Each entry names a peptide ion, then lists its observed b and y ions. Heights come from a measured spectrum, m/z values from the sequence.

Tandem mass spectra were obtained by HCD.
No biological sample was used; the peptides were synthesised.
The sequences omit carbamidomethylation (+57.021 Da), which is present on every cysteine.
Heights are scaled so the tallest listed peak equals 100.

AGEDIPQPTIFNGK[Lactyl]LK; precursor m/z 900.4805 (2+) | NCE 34
129.066; 15 b2 | 147.113; 100 y1 | 258.108; 40 b3 | 373.135; 61 b4 | 517.334; 19 y4 | 631.377; 20 y5 | 778.446; 25 y6 | 992.578; 28 y8
1089.630; 95 y9 | 1314.742; 92 y11

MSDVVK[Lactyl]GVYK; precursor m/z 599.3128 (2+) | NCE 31
147.113; 40 y1 | 219.080; 59 b2 | 310.176; 47 y2 | 334.107; 95 b3 | 383.229; 4 y6^2 | 409.245; 12 y3 | 432.763; 5 y7^2 | 433.175; 20 b4
466.266; 79 y4 | 490.277; 6 y8^2 | 532.244; 1 b5 | 666.382; 93 y5 | 732.360; 2 b6 | 765.451; 100 y6 | 789.381; 10 b7 | 864.519; 30 y7
979.546; 90 y8 | 1051.513; 1 b9 | 1066.578; 89 y9

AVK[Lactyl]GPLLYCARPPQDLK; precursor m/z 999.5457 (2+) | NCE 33
147.113; 29 y1 | 171.113; 9 b2 | 260.197; 8 y2 | 371.229; 15 b3 | 428.250; 8 b4 | 503.282; 10 y4 | 525.303; 63 b5 | 537.786; 7 b9^2
638.387; 22 b6 | 1247.620; 100 y10 | 1360.704; 12 y11 | 1495.809; 28 b13

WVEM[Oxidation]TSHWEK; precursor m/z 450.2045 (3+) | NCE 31
147.113; 100 y1 | 276.155; 29 y2 | 286.155; 26 b2 | 300.150; 15 y4^2 | 394.190; 9 y6^2 | 462.235; 35 y3 | 467.708; 15 y7^2 | 532.229; 44 y8^2
581.763; 36 y9^2 | 599.294; 21 y4 | 686.326; 29 y5 | 787.373; 39 y6 | 934.409; 28 y7 | 1063.451; 3 y8

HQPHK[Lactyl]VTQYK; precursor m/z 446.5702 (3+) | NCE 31
147.113; 74 y1 | 250.622; 35 b4^2 | 266.125; 92 b2 | 270.145; 2 y4^2 | 310.176; 62 y2 | 350.680; 100 b5^2 | 363.178; 6 b3 | 400.214; 46 b6^2
419.737; 11 y6^2 | 438.235; 17 y3 | 450.738; 26 b7^2 | 488.267; 36 y7^2 | 500.236; 35 b4 | 514.767; 26 b8^2 | 536.793; 44 y8^2 | 539.282; 75 y4
596.299; 5 b9^2 | 600.822; 3 y9^2 | 638.351; 68 y5 | 700.353; 11 b5 | 799.421; 7 b6 | 838.467; 34 y6 | 900.469; 8 b7 | 975.526; 4 y7
1028.527; 3 b8